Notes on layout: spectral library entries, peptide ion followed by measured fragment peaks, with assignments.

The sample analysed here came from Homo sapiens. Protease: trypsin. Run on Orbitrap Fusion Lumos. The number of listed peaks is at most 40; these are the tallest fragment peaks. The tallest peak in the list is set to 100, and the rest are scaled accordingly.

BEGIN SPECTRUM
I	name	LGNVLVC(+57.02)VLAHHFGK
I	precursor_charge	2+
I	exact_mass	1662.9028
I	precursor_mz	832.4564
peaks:
144.54 [10]
171.11 [10] <b2>
175.12 [14]
178.22 [44]
185.57 [12]
186.12 [13] <y2-H2O>
217.08 [15]
271.14 [17] <internal-GNV>
285.16 [100] <b3>
286.10 [21]
339.20 [19]
351.20 [27] <y3>
356.23 [62] <a4>
384.22 [61] <b4>
393.16 [16]
452.29 [25]
469.31 [16]
480.28 [14] <b5-NH3>
488.26 [39] <y4>
581.28 [20]
625.31 [24] <y5>
631.82 [19]
640.86 [13]
691.36 [15]
696.36 [31] <y6>
809.43 [26] <y7>
810.45 [20]
902.49 [14]
908.51 [23] <y8>
909.50 [13]
1068.54 [90] <y9>
1152.58 [23]
1167.61 [71] <y10>
1262.61 [35]
1263.63 [28]
1280.69 [71] <y11>
1615.76 [15]
END SPECTRUM
Match confidence: very high

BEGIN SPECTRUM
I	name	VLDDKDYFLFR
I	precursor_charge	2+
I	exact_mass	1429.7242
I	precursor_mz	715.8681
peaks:
129.10 [42]
136.07 [9] <Imm-Y>
175.12 [32] <y1>
178.19 [18]
185.16 [79] <a2>
213.16 [23] <b2>
226.12 [11]
244.13 [12] <internal-DK>
322.19 [14] <y2>
323.13 [8]
326.18 [7]
328.18 [12] <b3>
343.21 [9]
344.14 [10] <internal-LDD>
359.15 [11] <internal-DDK>
426.16 [8] <internal-DYF>
433.20 [7]
435.27 [9] <y3>
443.21 [7] <b4>
474.18 [11] <internal-DDKD>
486.25 [6] <y7-NH3^2>
494.77 [14] <y7^2>
504.24 [10]
552.27 [19] <y8^2>
573.32 [6]
582.34 [28] <y4>
609.79 [29] <y9^2>
666.33 [40] <y10^2>
686.33 [6] <b6>
699.34 [6]
707.35 [8] <p-NH3^2>
745.40 [66] <y5>
860.42 [100] <y6>
988.52 [42] <y7>
1103.54 [28] <y8>
1201.54 [7] <y9-NH3>
1218.56 [95] <y9>
1219.28 [6]
1331.63 [6] <y10>
1332.65 [12]
END SPECTRUM
Match confidence: very high